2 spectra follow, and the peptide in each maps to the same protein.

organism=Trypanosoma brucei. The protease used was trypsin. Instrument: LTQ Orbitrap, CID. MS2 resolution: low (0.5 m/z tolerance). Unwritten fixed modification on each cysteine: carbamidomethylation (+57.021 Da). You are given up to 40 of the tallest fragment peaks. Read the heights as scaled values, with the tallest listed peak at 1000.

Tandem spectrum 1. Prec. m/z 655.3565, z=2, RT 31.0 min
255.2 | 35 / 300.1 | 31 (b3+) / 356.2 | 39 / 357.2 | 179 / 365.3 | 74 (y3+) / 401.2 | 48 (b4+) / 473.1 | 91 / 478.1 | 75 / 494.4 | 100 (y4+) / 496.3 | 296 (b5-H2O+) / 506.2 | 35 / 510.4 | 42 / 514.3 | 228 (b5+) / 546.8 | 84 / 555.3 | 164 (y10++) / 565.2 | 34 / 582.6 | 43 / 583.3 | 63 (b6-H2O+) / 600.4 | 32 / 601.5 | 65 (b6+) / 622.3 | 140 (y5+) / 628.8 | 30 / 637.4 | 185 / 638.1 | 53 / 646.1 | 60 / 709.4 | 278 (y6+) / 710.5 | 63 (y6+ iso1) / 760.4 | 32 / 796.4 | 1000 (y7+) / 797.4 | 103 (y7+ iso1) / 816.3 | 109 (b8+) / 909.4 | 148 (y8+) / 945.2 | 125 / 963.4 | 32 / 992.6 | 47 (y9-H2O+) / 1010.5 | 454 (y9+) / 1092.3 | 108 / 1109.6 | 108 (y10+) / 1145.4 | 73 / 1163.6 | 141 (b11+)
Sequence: SIVTLSSQEFAK
P(correct): 99%

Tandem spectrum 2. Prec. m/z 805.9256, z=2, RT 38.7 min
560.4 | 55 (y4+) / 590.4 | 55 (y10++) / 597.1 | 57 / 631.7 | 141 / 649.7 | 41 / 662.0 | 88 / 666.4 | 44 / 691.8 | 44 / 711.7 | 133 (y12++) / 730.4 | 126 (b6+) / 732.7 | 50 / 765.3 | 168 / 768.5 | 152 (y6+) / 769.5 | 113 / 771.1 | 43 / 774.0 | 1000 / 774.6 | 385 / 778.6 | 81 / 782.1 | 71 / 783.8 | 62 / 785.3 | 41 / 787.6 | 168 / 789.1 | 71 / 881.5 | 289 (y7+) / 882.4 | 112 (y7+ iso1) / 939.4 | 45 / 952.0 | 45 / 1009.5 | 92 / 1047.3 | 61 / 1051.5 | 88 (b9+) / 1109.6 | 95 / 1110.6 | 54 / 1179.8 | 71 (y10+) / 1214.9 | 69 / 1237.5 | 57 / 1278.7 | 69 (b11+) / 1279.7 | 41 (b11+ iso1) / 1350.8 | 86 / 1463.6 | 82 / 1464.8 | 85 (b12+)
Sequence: (+42.01)-M(+15.99)LEAQVLHANLWK
P(correct): 99%

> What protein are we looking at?
DNA sliding clamp PCNA (Tb09.160.3710, Q38F34).

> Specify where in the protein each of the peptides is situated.
MLEAQVLHANLWK (1-13), SIVTLSSQEFAK (135-146).

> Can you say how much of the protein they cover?
Of the 292 residues in the protein, the peptides cover 25, or 9%.